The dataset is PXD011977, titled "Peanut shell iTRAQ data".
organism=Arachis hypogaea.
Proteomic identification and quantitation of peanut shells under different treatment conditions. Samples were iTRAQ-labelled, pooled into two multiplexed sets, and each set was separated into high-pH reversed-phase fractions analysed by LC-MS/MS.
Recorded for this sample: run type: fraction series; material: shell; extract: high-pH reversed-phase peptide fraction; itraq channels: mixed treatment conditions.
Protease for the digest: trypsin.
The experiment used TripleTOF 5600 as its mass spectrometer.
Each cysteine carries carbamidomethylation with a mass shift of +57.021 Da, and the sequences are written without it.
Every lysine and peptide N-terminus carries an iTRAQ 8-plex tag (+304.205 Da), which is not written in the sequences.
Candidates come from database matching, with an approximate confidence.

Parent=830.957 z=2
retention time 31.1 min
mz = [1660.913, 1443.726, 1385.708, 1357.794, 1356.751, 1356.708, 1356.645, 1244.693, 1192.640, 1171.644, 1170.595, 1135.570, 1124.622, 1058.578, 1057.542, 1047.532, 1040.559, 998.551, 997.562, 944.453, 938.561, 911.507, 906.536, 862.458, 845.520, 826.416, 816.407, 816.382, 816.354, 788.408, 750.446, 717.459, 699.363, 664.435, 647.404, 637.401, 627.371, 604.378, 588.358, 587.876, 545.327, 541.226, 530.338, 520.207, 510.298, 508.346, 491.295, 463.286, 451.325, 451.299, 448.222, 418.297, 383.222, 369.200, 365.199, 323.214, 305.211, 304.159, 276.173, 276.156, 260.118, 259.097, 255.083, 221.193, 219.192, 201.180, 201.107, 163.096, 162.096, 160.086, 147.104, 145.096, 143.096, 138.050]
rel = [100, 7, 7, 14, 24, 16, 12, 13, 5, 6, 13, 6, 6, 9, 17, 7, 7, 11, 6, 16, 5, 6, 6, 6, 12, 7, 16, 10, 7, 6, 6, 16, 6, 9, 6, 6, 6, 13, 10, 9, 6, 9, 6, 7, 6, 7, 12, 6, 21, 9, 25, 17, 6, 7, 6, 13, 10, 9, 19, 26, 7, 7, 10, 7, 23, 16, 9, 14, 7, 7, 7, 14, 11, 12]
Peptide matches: {"WLLQPVGDGDTR": "highly likely, 90%"}
Modified residues: only the fixed ones
Theoretical neutral mass: 1659.8887 Da
Matched intensity: 29%
Cleavages seen: 5 of 11
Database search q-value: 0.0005
Precursor neutral mass: 1659.899 Da
Order taken from the database: P5-D8, G9-R12
Labelled peaks: 448.222 (y4), 816.382 (y8), 944.453 (y9), 1057.542 (y10), 1170.595 (y11), 491.295 (b1), 604.378 (b2), 717.459 (b3), 845.520 (b4), 1660.913 (prec), 305.211 (cleaved tag)